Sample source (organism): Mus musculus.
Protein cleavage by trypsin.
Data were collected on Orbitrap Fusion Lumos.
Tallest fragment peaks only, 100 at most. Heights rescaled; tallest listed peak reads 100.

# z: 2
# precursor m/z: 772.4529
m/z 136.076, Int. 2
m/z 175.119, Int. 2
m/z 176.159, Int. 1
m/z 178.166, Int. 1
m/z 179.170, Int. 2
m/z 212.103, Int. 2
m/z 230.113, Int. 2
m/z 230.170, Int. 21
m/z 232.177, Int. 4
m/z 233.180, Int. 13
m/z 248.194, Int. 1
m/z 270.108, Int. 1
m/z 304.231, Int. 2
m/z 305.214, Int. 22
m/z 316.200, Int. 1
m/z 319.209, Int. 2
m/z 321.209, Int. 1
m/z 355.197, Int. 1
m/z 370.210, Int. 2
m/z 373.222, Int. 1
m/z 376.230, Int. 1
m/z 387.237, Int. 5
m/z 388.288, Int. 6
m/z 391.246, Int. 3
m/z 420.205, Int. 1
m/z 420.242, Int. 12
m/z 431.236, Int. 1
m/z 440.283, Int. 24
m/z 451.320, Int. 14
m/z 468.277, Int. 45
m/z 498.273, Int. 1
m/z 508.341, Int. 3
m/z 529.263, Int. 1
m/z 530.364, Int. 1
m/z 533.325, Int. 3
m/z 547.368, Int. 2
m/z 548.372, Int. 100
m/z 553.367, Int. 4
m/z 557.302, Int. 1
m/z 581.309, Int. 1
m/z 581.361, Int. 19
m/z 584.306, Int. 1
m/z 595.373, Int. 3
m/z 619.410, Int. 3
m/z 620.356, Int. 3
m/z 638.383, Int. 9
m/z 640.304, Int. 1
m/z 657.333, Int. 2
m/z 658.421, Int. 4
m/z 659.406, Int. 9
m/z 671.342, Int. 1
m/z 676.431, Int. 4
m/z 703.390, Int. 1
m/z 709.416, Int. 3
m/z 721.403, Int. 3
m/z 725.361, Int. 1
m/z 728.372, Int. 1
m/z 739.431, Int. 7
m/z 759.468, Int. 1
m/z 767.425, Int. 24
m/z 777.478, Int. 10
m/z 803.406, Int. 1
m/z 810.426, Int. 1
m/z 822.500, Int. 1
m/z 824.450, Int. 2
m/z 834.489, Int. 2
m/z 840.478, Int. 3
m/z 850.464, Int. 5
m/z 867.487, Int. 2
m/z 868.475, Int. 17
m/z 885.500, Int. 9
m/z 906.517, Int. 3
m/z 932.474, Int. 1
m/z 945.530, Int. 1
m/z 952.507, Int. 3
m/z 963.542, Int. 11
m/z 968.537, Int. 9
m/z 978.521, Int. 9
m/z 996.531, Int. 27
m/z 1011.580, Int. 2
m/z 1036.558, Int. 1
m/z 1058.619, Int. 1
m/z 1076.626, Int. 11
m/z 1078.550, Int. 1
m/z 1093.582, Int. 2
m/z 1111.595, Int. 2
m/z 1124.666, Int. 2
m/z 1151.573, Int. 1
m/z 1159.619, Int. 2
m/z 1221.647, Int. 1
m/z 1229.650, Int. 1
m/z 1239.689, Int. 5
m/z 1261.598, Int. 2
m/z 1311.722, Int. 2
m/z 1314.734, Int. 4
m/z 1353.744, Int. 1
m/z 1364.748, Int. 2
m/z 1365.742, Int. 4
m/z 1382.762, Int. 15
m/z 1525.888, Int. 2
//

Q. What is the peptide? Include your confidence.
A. [TMTpro]-YLGETQPK[TMTpro], probability 0.99

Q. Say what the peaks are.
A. 451.320 = y1; 548.372 = y2; 676.431 = y3; 777.478 = y4; 906.517 = y5; 963.542 = y6; 1076.626 = y7; 468.277 = b1; 581.361 = b2; 638.383 = b3; 767.425 = b4; 868.475 = b5; 996.531 = b6; 1093.582 = b7; 530.364 = y2-H2O; 658.421 = y3-H2O; 659.406 = y3-NH3; 759.468 = y4-H2O; 945.530 = y6-H2O; 1058.619 = y7-H2O; 850.464 = b5-H2O; 978.521 = b6-H2O; 440.283 = a1; 553.367 = a2; 739.431 = a4; 840.478 = a5; 968.537 = a6; 212.103 = int TQ-H2O; 230.113 = int TQ; 136.076 = immonium Y; 305.214 = tag ion

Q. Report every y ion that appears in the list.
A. y1, y2, y3, y4, y5, y6 and y7.

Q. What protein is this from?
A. Deoxynucleoside triphosphate triphosphohydrolase SAMHD1 (Samhd1, Q60710), residues 499 to 506.

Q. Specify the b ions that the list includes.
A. b1, b2, b3, b4, b5, b6 and b7.

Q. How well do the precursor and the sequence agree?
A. That is an error of +0.6 ppm, since the calculated m/z is 772.4524.